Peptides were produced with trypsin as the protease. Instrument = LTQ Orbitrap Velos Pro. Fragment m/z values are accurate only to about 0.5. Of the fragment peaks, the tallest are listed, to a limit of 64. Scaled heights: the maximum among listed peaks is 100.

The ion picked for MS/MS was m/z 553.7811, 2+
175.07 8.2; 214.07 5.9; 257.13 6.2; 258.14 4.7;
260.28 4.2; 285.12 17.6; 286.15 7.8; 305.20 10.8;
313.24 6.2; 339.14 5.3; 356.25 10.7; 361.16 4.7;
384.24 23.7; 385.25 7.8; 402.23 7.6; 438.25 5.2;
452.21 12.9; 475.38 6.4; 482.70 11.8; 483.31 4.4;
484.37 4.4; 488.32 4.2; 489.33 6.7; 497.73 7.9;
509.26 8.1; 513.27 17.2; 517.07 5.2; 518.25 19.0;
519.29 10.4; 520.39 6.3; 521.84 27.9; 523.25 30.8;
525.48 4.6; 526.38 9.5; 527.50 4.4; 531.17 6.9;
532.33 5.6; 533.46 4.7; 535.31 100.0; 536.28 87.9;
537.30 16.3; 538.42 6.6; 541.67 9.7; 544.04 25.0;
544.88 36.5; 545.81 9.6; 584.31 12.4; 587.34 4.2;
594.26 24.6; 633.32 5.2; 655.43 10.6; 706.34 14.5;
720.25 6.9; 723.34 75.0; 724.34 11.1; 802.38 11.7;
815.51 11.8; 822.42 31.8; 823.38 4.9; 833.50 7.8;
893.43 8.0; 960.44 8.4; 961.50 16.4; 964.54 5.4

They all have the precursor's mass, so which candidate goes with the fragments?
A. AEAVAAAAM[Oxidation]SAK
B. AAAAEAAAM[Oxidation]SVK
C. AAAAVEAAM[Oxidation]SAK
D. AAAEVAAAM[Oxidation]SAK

Answer: C (AAAAVEAAM[Oxidation]SAK). b and y ion matches: 10 for A, 8 for B, 18 for C and 14 for D.

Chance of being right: 99%
Marked peaks:
| m/z | ion |
|---|---|
| 214.07 | b3 |
| 257.13 | a4 |
| 285.12 | b4 |
| 305.20 | y3 |
| 356.25 | a5 |
| 384.24 | b5 |
| 385.25 | b5+i |
| 452.21 | y4 |
| 482.70 | y10(2+) |
| 513.27 | b6 |
| 518.25 | y11(2+) |
| 523.25 | y5 |
| 544.88 | parent-H2O(2+) |
| 584.31 | b7 |
| 594.26 | y6 |
| 655.43 | b8 |
| 706.34 | y7-NH3 |
| 723.34 | y7 |
| 724.34 | y7+i |
| 802.38 | b9 |
| 822.42 | y8 |
| 823.38 | y8+i |
| 893.43 | y9 |
| 960.44 | b11 |
| 964.54 | y10 |